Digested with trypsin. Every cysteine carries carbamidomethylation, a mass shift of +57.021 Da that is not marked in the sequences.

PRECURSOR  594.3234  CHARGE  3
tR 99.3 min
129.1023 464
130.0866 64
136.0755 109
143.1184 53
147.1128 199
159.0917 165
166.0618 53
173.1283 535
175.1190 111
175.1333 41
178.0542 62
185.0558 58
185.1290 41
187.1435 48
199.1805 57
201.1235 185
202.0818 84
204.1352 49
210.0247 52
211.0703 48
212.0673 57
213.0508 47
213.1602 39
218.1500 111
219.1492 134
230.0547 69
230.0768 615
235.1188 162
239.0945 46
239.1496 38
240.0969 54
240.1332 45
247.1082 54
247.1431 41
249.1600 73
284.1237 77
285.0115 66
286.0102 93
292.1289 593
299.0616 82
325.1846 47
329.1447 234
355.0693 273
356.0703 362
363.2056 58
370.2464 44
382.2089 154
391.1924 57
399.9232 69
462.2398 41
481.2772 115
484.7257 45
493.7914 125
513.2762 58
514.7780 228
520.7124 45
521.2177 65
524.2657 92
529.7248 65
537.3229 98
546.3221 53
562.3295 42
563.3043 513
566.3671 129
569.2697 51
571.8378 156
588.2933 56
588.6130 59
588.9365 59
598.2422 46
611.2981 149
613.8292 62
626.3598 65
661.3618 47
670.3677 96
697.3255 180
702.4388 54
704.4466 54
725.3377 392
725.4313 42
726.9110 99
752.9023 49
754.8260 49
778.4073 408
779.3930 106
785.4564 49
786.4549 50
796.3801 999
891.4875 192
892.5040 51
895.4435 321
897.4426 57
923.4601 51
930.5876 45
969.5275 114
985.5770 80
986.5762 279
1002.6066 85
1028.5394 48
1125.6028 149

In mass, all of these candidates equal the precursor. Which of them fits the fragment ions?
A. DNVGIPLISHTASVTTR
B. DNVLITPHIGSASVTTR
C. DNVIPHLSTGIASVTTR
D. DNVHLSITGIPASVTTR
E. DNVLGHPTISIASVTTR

Candidate B. How many b and y ions match? 5 for A, 11 for B, 6 for C, 6 for D and 6 for E.

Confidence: confident, 99%
What each peak is: 230.08: b2; 778.41: y8; 329.14: b3; 514.78: y10(2+); 891.49: y9; 1125.60: y11; 175.12: y1; 726.91: y14(2+); 670.37: y13(2+); 202.08: a2; 613.83: y12(2+); 212.07: b2-H2O; 1028.54: y10; 661.36: y13-H2O(2+); 213.05: b2-NH3
Another precursor seems to contribute: SGFVANSFAMR (2+, m/z 593.79): 292.13: b3; 524.27: y4; 611.30: y5; 725.34: y6; 796.38: y7; 895.44: y8